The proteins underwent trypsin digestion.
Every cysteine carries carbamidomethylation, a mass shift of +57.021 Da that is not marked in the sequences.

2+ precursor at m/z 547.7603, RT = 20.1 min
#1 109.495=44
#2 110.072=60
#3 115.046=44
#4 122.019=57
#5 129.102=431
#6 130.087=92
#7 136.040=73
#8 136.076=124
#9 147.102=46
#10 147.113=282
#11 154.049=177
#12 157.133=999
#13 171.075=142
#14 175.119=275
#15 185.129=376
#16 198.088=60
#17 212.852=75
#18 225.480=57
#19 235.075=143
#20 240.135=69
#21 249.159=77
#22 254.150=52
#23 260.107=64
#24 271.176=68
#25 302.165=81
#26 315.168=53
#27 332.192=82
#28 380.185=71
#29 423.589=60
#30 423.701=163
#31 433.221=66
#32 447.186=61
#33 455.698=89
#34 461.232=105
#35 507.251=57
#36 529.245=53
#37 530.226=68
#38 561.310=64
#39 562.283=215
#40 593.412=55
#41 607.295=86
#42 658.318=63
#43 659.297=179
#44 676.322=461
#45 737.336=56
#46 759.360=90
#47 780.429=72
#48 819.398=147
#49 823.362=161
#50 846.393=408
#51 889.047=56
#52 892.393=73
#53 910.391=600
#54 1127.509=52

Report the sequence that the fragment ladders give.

Precursor at m/z 547.7603 and 2+, hence neutral mass 1093.506 Da.

From the C-terminus, the y series, with water plus one proton (19.018) as its origin:
y1 147.113: +128.095 = K
y3 332.192: +185.079 = a mass that would fit A + N, or G + Q
y4 461.232: +129.040 = E
y5 562.283: +101.051 = T
y6 676.322: +114.039 = N
y7 823.362: +147.040 = M(+15.99)
y8 910.391: +87.029 = S
Final y -> MH+: 184.12 = a mass that would fit A + L/I

These singly charged ions give only part of the sequence: {184.12}SM[Oxidation]NTE{185.079}K.

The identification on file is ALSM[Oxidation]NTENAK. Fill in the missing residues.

AL weighs 184.121, for the gap of 184.12.
NA weighs 185.080, for the gap of 185.079.
Its calculated mass is 1093.507 Da, and the precursor gives 1093.506.

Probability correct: 0.99
Interpreted peaks:
157.133  a2
910.391  y8
676.322  y6
129.102  y1-H2O
846.393  y8-CH4SO
185.129  b2
147.113  y1
562.283  y5
659.297  y6-NH3
423.701  y8-CH4SO^2
823.362  y7
235.075  SM[Oxidation] internal
461.232  y4
130.087  y1-NH3
759.360  y7-CH4SO
455.698  y8^2
332.192  y3
892.393  y8-H2O
658.318  y6-H2O
447.186  y8-NH3^2
315.168  y3-NH3
254.150  b3-H2O